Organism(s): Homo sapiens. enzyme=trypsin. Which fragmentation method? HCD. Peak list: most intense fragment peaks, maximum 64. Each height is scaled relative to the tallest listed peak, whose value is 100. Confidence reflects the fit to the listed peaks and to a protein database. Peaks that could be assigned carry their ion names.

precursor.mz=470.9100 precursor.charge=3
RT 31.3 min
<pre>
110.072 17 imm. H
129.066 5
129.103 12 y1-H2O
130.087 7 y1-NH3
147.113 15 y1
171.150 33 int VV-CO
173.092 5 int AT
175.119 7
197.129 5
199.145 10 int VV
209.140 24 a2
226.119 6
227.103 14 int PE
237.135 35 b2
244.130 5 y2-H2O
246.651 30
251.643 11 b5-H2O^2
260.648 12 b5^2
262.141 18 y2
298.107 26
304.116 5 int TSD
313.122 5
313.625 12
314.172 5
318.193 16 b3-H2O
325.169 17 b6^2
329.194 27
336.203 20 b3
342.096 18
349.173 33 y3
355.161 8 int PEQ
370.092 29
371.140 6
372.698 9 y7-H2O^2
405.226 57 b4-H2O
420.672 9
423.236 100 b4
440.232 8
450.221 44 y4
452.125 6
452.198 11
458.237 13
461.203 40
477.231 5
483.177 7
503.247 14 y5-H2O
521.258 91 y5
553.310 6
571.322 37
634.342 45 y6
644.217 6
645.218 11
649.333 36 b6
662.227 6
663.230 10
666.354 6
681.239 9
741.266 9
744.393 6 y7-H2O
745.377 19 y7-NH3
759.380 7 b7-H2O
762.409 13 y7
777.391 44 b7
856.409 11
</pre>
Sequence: HVVSPEQIATSDK
ID confidence: highly likely, 90%
Mods: none
Elemental formula: C60H99N17O22
Precursor mass error: -4.9 ppm
Cleavages seen: 11 of 12
Protein: Zinc finger protein 644 (ZNF644, Q9H582)
Position in protein: 997-1009
Neutral mass: 1409.708 Da
Order taken from the database: H1-V2